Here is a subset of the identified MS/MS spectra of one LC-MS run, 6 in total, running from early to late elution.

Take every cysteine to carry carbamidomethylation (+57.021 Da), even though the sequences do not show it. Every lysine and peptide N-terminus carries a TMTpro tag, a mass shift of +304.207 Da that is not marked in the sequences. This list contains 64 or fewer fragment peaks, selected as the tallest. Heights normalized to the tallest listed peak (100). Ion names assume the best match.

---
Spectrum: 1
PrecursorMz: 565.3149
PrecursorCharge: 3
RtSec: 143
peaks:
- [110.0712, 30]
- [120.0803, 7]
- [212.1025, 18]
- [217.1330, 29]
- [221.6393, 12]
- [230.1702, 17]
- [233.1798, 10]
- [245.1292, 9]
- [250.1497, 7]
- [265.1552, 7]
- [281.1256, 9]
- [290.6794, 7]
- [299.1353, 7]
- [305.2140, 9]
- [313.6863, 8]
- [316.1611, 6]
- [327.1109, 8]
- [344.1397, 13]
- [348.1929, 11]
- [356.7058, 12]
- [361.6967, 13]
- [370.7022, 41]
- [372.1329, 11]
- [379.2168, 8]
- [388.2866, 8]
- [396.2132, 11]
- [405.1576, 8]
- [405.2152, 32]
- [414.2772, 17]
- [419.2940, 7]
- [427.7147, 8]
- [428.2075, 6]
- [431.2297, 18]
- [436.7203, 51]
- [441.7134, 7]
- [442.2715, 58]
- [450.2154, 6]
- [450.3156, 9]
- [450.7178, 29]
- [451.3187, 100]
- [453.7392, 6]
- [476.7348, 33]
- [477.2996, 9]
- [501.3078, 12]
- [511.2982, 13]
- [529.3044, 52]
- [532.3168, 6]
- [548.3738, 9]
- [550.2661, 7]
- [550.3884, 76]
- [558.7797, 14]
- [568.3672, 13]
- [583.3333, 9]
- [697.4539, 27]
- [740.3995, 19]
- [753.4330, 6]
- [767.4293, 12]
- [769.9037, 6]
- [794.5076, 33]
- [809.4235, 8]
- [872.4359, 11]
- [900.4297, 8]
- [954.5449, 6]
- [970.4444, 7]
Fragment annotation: 110.0712: imm. H, 120.0803: imm. F, 212.1025: int(PN), 217.1330: int(PF-CO), 221.6393: b_1++, 245.1292: int(PF), 265.1552: b_2++, 281.1256: int(SPN-H2O), 299.1353: int(SPN), 305.2140: intact tag, 361.6967: b_4-H2O++, 370.7022: b_4++, 372.1329: int(PNC), 405.1576: int(CPF), 414.2772: a_1+, 441.7134: b_5-H2O++, 442.2715: b_1+, 450.7178: b_5++, 451.3187: y_1+, 501.3078: a_2+, 511.2982: b_2-H2O+, 529.3044: b_2+, 550.3884: y_2+, 697.4539: y_3+, 740.3995: b_4+, 794.5076: y_4+, 872.4359: a_5+, 900.4297: b_5+, 954.5449: y_5+
Top hit: HSPNCPFVK
Confidence in the match: 0.99

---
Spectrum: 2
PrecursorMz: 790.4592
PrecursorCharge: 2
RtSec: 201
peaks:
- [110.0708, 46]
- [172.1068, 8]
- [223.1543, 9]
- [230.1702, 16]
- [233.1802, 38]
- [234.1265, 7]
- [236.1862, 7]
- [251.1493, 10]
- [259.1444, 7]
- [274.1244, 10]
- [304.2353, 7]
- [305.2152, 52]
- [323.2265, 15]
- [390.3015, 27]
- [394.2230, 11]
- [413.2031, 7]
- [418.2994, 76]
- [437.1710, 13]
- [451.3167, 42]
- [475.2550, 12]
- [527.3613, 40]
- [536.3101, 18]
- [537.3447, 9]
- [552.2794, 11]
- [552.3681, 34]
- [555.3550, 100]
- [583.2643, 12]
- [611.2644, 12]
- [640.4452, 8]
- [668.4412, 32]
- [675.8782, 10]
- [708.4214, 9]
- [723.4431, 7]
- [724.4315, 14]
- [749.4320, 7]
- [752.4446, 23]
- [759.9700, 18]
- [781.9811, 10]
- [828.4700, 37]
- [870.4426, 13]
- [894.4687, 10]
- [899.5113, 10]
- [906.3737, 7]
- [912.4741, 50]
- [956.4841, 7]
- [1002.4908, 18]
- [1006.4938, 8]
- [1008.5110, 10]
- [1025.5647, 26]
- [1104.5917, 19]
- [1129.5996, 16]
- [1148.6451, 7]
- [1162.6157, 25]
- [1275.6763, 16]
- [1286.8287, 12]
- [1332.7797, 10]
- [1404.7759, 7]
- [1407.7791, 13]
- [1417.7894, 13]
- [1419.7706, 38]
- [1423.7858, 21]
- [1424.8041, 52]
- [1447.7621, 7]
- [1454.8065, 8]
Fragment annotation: 110.0708: imm. H, 223.1543: int(HL-CO), 251.1493: int(HL), 305.2152: intact tag, 390.3015: a_1+, 418.2994: b_1+, 451.3167: y_1+, 527.3613: a_2+, 537.3447: b_2-H2O+, 552.3681: y_2+, 555.3550: b_2+, 640.4452: a_3+, 668.4412: b_3+, 752.4446: y_4+, 828.4700: b_4+, 894.4687: y_5-H2O+, 899.5113: b_5+, 912.4741: y_5+, 1025.5647: y_6+, 1129.5996: b_7+, 1162.6157: y_7+
Top hit: LHLCAETK
Confidence in the match: 0.99

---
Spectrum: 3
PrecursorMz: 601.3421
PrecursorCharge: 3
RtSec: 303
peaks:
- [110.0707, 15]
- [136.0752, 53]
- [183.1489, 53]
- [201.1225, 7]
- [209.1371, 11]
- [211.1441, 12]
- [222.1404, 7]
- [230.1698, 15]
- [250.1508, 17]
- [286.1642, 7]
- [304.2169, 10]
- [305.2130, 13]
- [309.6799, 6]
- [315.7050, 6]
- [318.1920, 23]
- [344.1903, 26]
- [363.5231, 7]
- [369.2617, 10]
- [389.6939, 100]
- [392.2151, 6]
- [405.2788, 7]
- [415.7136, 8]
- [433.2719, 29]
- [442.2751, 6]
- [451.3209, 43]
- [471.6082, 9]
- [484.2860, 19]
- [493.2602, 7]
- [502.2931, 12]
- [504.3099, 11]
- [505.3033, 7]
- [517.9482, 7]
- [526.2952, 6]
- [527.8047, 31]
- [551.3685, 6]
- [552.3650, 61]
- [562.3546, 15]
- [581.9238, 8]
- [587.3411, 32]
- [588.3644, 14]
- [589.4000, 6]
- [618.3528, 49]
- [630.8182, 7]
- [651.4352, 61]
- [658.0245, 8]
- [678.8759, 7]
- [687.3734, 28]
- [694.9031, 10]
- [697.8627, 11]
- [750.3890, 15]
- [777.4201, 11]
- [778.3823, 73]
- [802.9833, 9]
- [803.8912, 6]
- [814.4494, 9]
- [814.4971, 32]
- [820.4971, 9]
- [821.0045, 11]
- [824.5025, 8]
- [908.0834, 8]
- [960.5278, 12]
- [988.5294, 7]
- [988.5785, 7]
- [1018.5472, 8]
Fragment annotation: 136.0752: imm. Y, 305.2130: intact tag, 405.2788: a_1+, 433.2719: b_1+, 451.3209: y_1+, 504.3099: b_2+, 552.3650: y_2+, 618.3528: b_3+, 651.4352: y_3+, 750.3890: a_4+, 778.3823: b_4+, 814.4971: y_4+
Top hit: QANCPLYVTK
Confidence in the match: 0.99

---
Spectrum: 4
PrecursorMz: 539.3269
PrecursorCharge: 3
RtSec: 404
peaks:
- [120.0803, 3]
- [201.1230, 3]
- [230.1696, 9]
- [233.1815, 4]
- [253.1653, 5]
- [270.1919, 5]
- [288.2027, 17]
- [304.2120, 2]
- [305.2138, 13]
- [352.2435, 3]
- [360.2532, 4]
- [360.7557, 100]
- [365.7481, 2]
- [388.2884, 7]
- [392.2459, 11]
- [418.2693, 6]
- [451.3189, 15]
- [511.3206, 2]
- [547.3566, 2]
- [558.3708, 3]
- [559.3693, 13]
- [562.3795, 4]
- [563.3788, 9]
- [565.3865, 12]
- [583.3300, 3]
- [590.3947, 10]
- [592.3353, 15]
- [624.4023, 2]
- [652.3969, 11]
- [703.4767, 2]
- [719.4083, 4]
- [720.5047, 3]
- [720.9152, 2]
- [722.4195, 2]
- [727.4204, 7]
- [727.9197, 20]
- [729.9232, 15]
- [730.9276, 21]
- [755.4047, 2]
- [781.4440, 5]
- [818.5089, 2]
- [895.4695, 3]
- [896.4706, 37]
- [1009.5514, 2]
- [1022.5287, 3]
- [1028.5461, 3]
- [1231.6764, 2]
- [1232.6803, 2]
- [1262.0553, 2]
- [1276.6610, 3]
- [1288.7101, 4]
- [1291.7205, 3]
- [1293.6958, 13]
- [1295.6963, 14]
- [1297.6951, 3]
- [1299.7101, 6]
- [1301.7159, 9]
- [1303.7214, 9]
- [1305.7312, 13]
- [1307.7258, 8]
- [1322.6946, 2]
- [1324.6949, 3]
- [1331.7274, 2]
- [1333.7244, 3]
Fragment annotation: 120.0803: imm. F, 270.1919: int(IR), 304.2120: y_2++, 305.2138: intact tag, 352.2435: y_3-NH3++, 360.7557: y_3++, 392.2459: b_1+, 418.2693: y_4++, 451.3189: y_1+, 511.3206: a_2+, 583.3300: b_7++, 590.3947: y_2-NH3+, 624.4023: a_3+, 652.3969: b_3+, 703.4767: y_3-NH3+, 720.5047: y_3+, 781.4440: b_4+, 818.5089: y_4-NH3+, 896.4706: b_5+, 1009.5514: b_6+
Top hit: SFLEDIRK
Confidence in the match: 0.99

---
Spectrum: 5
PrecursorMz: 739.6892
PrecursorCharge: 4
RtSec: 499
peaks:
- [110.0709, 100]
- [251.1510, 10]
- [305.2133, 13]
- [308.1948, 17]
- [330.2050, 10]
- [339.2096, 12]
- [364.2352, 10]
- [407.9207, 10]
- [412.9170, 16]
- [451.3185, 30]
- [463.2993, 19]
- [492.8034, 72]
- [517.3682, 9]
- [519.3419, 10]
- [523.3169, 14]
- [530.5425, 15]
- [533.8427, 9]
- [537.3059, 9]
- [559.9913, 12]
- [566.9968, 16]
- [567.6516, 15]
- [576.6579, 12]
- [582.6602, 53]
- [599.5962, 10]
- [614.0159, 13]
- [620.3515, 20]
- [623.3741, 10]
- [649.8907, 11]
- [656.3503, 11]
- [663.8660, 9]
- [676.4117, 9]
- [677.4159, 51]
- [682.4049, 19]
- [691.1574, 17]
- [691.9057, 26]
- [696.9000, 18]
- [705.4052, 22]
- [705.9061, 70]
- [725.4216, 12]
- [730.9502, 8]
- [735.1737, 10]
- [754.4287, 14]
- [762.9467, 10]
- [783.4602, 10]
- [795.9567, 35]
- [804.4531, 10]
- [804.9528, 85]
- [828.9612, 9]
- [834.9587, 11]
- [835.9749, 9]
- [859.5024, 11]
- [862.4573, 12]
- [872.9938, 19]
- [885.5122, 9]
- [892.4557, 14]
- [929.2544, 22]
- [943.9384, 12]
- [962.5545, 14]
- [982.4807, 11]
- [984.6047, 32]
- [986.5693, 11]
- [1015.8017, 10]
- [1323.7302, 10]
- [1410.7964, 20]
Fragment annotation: 110.0709: imm. H, 251.1510: int(HL), 305.2133: intact tag, 308.1948: int(IPP), 330.2050: y_3-H2O++, 339.2096: y_3++, 364.2352: int(HLI), 451.3185: y_1+, 492.8034: y_6++, 533.8427: b_4++, 582.6602: b_10+++, 620.3515: b_11+++, 677.4159: y_3+, 696.9000: b_7-H2O++, 705.9061: b_7++, 735.1737: p-H2O++++, 754.4287: b_8++, 795.9567: b_9-H2O++, 804.9528: b_9++, 984.6047: y_6+, 986.5693: b_12++, 1410.7964: b_7+
Top hit: SKLEESQPTHLIPPLPEK
Confidence in the match: 0.99

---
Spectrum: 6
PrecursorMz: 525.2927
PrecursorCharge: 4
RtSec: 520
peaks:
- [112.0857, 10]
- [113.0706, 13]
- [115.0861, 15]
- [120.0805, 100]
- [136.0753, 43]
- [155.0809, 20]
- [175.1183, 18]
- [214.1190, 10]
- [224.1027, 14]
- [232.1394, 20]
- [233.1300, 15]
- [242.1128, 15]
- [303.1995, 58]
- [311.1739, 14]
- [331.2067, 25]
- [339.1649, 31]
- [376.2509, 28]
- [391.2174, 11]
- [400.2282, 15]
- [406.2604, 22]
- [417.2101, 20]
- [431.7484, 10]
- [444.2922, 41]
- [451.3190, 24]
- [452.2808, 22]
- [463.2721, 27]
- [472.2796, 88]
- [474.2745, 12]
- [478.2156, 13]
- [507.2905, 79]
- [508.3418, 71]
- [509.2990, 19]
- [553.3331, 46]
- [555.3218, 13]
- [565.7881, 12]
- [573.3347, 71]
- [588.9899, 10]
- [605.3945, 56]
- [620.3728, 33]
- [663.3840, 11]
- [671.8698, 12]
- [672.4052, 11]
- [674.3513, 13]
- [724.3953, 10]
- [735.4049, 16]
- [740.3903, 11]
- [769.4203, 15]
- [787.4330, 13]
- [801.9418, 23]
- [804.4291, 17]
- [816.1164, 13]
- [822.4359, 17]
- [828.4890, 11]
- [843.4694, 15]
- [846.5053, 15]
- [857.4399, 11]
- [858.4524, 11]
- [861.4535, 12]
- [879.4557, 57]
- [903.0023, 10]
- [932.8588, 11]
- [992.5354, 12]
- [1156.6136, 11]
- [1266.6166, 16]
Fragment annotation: 136.0753: imm. Y, 155.0809: int(PG), 224.1027: int(PGS-H2O), 242.1128: int(PGS), 303.1995: y_3++, 339.1649: int(PPGS), 376.2509: b_1+, 451.3190: y_1+, 463.2721: y_7-H2O++, 472.2796: y_7++, 507.2905: b_2+, 508.3418: y_2+, 605.3945: y_3+, 620.3728: b_3+, 735.4049: b_4+, 787.4330: y_13-H2O++, 804.4291: b_5-H2O+, 822.4359: b_5+, 828.4890: y_6-H2O+, 846.5053: y_6+, 861.4535: b_6-H2O+, 879.4557: b_6+, 992.5354: b_7+
Top hit: AMLDSGIYPPGSPGK
Confidence in the match: 0.99

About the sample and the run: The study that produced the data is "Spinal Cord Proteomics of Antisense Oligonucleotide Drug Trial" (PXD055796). Derived from Homo sapiens. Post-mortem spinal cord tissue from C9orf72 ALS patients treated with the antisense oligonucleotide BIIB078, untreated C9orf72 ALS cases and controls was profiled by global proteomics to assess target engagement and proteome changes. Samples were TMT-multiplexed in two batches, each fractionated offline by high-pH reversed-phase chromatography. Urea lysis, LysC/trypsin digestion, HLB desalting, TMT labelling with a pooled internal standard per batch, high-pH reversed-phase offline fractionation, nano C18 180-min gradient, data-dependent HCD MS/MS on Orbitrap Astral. The sample: run type: fraction series; material: spinal cord tissue; extract: high-pH reversed-phase peptide fraction; fraction: 06. Protein digestion was performed with trypsin. Mass spectrometer: Orbitrap Astral. Fragmentation method: HCD.